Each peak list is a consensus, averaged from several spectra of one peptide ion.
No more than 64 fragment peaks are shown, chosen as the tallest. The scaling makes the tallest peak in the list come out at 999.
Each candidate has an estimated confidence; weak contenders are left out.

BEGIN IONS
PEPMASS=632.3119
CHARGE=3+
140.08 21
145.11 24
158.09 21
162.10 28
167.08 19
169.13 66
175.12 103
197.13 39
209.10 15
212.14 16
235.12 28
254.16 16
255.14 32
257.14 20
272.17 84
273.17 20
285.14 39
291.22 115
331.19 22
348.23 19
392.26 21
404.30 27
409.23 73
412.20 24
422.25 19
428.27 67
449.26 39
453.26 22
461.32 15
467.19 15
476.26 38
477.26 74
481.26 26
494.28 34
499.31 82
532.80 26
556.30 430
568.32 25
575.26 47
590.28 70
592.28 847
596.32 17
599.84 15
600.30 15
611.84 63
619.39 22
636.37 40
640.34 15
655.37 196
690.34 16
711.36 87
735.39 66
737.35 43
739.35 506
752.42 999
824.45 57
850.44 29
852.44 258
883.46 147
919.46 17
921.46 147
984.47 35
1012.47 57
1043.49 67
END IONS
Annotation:
175.12,y1
272.17,y2
409.23,y3
556.30,y4
655.37,y5
752.42,y6
883.46,y7
1043.49,y8
273.17,b1
477.26,b3
592.28,b4
739.35,b5
852.44,b6
1012.47,b7
158.09,y1-NH3
254.16,y2-H2O
255.14,y2-NH3
735.39,y6-NH3
575.26,b4-NH3
449.26,a3
711.36,a5
824.45,a6
984.47,a7
169.13,internal-PV-CO
197.13,internal-PV
235.12,internal-HP
257.14,internal-FH-CO
285.14,internal-FH
467.19,internal-GFDF
481.26,internal-PVFH
145.11,whole tag
First choice: [iTRAQ4plex]-QGFDFLC[Carbamidomethyl]MPVFHPR (0.99)
Modifications: an iTRAQ 4-plex tag on the N-terminus and carbamidomethylation on C7
Formula: C85[13C]3H127N22[15N]O20S2
Intensity explained: 79%

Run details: The material is from Plasmodium falciparum. Fragmented by HCD.